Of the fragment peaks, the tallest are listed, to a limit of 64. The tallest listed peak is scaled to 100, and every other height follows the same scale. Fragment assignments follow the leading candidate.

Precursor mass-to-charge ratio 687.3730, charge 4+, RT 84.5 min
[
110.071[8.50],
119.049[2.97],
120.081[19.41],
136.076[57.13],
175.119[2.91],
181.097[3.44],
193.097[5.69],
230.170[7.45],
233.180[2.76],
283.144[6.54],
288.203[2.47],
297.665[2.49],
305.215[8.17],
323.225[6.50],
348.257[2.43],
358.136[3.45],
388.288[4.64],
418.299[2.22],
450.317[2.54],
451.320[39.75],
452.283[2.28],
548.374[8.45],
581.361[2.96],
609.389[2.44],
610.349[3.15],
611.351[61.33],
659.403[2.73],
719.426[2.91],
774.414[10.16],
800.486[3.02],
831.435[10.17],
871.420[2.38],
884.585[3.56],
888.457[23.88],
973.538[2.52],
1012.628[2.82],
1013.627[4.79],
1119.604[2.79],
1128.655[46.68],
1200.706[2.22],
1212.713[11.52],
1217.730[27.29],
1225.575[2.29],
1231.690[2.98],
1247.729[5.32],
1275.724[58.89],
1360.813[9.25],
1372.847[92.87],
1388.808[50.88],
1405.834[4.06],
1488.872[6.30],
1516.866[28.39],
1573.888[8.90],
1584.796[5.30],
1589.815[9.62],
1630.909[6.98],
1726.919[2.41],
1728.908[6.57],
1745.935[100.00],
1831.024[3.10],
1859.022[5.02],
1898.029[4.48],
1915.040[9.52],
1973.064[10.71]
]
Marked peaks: Imm-F at 120.081 | Imm-Y at 136.076 | y2-NH3++ at 297.665 | whole tag at 305.215 | int. QGGD at 358.136 | y1 at 451.320 | b1 at 452.283 | y2 at 611.351 | y3 at 774.414 | y4 at 831.435 | b2 at 884.585 | y5 at 888.457 | b3 at 1013.627 | b4 at 1128.655 | a5 at 1247.729 | b5 at 1275.724 | a6 at 1360.813 | b6 at 1388.808 | a7 at 1488.872 | b7 at 1516.866 | b8 at 1573.888 | b9 at 1630.909 | b10-NH3 at 1728.908 | b10 at 1745.935 | a11 at 1831.024 | b11 at 1859.022 | b12-H2O at 1898.029 | b13 at 1973.064
Hits:
- (tmtpro)-FK(tmtpro)EDFLQGGDIGGYC(cam)K(tmtpro) (99%)
Calculated mass: 2745.4618 Da; Error: +0.4 ppm; Backbone bonds with an ion: 15 of 15; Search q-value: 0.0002; Measured neutral mass: 2745.463 Da; Order not shown by the fragments: none

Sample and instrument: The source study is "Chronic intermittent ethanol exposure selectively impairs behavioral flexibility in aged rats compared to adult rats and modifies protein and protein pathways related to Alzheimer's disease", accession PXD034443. Source organism: Rattus norvegicus. Digestion: trypsin. Mass spectrometer used: Q Exactive HF.